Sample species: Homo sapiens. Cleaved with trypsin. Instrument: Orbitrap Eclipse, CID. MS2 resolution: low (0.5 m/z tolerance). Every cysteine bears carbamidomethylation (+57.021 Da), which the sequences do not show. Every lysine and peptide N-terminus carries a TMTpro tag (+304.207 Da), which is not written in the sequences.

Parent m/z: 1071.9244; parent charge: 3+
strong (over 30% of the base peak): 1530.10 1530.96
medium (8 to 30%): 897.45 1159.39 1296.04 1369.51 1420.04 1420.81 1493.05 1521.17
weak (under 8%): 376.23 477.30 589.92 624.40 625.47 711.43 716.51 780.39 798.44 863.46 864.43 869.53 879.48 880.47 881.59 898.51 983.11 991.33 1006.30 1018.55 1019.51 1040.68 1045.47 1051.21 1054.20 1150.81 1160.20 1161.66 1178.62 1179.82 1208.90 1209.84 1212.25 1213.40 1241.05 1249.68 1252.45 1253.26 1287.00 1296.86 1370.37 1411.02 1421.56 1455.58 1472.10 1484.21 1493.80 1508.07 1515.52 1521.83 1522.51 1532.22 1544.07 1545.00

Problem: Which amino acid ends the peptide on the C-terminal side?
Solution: It is arginine (R).

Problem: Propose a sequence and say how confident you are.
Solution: ATFSSVPLAASISAVSLEVAQPGPSNRPR
Reliability: near certain, 99%

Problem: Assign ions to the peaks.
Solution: 1054.20 [y21²⁺] | 1159.39 [y23²⁺ +PL] | 1208.90 [y24²⁺ +V] | 1252.45 [y25²⁺ +S] | 1296.04 [y26²⁺ +S] | 1369.51 [y27²⁺ +F] | 1420.04 [y28²⁺ +T] | 477.30 [b2 +AT] | 624.40 [b3 +F] | 711.43 [b4 +S] | 798.44 [b5 +S] | 897.45 [b6 +V] | 863.46 [y8-NH3] | 780.39 [b5-H2O] | 879.48 [b6-H2O] | 864.43 [y8-NH3+i] | 898.51 [b6+i]